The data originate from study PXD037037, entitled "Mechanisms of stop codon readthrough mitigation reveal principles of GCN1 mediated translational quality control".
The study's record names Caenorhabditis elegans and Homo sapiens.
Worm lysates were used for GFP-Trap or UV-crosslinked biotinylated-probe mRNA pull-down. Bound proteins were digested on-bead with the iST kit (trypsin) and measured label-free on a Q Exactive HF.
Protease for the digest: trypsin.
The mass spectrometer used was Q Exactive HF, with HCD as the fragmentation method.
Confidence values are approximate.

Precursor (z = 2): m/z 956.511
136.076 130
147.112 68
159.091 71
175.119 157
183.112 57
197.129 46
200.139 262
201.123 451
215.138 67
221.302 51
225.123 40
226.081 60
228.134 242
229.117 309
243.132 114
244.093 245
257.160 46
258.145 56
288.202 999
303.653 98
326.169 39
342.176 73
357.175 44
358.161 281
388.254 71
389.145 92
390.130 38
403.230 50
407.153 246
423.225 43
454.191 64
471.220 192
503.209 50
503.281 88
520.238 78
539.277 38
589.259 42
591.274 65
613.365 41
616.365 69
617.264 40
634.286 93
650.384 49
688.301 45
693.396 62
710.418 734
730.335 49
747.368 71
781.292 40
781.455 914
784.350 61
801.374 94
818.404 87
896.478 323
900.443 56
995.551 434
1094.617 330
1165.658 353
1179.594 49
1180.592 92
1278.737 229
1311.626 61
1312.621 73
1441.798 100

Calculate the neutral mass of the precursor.
It comes to 1911.007 Da, via (m/z − 1.00728) × 2.

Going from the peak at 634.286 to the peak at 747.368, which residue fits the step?
The observed gap, 113.082, agrees with the residue mass of leucine or isoleucine (L/I), 113.084.

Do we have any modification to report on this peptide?
No, there is none to report.

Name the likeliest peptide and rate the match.
NINEYLAVVDAPPLDLR [near certain, 99%]

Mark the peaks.
136.076: imm. Y; 175.119: y1; 200.139: a2; 226.081: internal-NE-H2O; 228.134: b2; 244.093: internal-NE; 288.202: y2; 326.169: internal-PLD; 342.176: b3; 357.175: internal-INE; 389.145: internal-NEY-H2O; 403.230: y3; 407.153: internal-NEY; 423.225: internal-PPLD; 454.191: b4-NH3; 471.220: b4; 520.238: internal-INEY; 613.365: y5; 617.264: b5-NH3; 634.286: b5; 693.396: y6-NH3; 710.418: y6; 730.335: b6-NH3; 747.368: b6; 781.455: y7; 801.374: b7-NH3; 818.404: b7; 896.478: y8; 900.443: b8-NH3; 995.551: y9; 1094.617: y10; 1165.658: y11; 1278.737: y12; 1441.798: y13
Likely also present: DLELEMGDDYILDLQK, 2+, precursor 955.46. Ions: 147.112: y1; 229.117: b2; 358.161: b3; 388.254: y3; 503.281: y4; 616.365: y5; 1179.594: y10